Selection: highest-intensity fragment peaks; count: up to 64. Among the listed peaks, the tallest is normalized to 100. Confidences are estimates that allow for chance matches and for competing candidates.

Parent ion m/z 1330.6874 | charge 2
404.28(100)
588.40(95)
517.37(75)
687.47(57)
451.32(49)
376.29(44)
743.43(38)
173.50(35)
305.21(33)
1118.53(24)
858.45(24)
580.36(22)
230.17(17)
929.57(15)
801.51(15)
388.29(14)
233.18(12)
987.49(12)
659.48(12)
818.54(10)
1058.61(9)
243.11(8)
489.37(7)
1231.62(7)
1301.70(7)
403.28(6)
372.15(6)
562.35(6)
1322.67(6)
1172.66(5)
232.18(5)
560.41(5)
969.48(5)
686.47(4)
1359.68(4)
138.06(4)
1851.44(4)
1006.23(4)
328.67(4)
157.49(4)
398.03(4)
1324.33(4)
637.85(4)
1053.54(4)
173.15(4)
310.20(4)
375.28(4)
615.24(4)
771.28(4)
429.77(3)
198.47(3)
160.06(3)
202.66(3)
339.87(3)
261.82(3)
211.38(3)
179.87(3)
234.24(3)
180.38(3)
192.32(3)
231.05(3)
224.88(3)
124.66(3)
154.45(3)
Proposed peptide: (tmtpro)-VLAVNQENEQLMEDYEK(tmtpro)
Match probability: 99%
Modifications: a TMTpro tag on the N-terminus and a TMTpro tag on K17; Elemental formula: C103[13C]14H188N24[15N]4O39S; Mass error: -2.2 ppm; Intensity explained: 77%; Measured neutral mass: 2659.360 Da
Interpreted peaks:
- 243.11: int. NQ
- 305.21: whole tag
- 372.15: int. NQE
- 376.29: a1
- 404.28: b1
- 451.32: y1
- 489.37: a2
- 517.37: b2
- 560.41: a3
- 562.35: y2-H2O
- 580.36: y2
- 588.40: b3
- 659.48: a4
- 687.47: b4
- 743.43: y3
- 801.51: b5
- 858.45: y4
- 929.57: b6
- 969.48: y5-H2O
- 987.49: y5
- 1058.61: b7
- 1118.53: y6
- 1172.66: b8
- 1231.62: y7
- 1301.70: b9
- 1359.68: y8

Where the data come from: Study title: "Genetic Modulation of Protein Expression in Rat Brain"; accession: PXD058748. Organism(s): Rattus norvegicus. Experimental condition: material: whole brain. Protease used: trypsin. Acquisition: HCD on Orbitrap Fusion.